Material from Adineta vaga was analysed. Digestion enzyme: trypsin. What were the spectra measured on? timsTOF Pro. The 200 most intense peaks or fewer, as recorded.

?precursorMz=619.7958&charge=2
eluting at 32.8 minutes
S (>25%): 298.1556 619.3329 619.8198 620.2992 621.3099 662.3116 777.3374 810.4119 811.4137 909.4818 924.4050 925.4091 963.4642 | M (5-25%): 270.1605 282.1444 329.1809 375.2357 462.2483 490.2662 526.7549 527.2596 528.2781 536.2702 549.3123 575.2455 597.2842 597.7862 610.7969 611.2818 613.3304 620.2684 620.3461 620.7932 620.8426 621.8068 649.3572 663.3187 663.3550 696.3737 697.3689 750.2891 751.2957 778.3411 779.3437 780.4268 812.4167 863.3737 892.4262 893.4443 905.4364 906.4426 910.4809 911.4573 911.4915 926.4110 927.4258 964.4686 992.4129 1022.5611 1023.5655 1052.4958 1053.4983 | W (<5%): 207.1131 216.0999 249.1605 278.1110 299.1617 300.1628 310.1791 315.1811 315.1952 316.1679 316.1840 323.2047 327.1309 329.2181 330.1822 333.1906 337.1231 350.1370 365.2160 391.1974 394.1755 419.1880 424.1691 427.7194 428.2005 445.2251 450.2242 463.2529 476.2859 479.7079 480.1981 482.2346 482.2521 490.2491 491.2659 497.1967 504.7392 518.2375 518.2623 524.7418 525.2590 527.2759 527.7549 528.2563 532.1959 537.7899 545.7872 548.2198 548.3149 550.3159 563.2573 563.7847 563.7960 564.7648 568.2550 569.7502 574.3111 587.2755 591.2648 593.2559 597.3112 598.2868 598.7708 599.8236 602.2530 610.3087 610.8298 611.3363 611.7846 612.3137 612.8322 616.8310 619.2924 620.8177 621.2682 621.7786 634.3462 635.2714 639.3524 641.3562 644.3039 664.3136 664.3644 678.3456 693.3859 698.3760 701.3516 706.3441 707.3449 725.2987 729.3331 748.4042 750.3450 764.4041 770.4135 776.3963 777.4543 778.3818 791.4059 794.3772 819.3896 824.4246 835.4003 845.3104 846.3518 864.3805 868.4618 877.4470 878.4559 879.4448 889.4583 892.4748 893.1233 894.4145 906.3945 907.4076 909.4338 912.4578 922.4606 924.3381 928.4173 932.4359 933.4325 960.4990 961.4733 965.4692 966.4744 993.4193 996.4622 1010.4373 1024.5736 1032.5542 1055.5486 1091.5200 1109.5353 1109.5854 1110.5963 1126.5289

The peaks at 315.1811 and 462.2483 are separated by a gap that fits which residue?
A difference of 147.0672 is observed; it matches phenylalanine (F), residue mass 147.0684.

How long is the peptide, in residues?
10 residues.

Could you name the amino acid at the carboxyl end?
R, that is, arginine.

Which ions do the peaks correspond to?
375.24 y3 | 490.27 y4 | 662.31 y6 | 777.34 y7 | 924.41 y8 | 1052.50 y9 | 526.75 y9²⁺ | 315.18 b2 | 462.25 b3 | 587.28 y5-H2O | 644.30 y6-H2O | 906.39 y8-H2O | 518.24 y9-NH3²⁺ | 298.16 b2-NH3 | 445.23 b3-NH3 | 846.35 b7-H2O | 424.17 b7-NH3²⁺ | 611.28 p-NH3²⁺ | 391.20 internal KFD | 299.16 b2-NH3 M+1 | 491.27 y4 M+1 | 527.26 y9²⁺ M+1 | 611.78 p-NH3²⁺ M+1 | 663.32 y6 M+1 | 778.34 y7 M+1 | 779.34 y7 M+2 | 925.41 y8 M+1 | 926.41 y8 M+2 | 1053.50 y9 M+1

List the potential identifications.
1) WKFDGDDTVR	0.99

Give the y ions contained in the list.
y3, y4, y6, y7, y8 and y9.

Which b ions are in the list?
b2 and b3.

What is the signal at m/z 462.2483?
m/z 462.2483, ion b3, the first 3 residues (WKF), charge 1+.